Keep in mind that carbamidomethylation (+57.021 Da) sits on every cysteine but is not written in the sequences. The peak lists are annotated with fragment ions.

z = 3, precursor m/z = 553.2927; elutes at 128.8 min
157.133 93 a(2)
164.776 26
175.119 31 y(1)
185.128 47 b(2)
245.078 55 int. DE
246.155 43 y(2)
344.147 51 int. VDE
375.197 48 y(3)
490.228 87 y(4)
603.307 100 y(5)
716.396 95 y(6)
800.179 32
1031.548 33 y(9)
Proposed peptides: {"AIVDEVDSILIDEAR": 0.99}
Theoretical neutral mass: 1656.8570 Da
Cleavages seen: 8 of 14
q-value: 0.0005
Protein: Protein translocase subunit SecA (secA, Q1LIN6)

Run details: The sample material stems from Cupriavidus metallidurans CH34. Digestion of the proteins employed trypsin. Spectra were acquired by HCD fragmentation; the instrument was Orbitrap Exploris 480.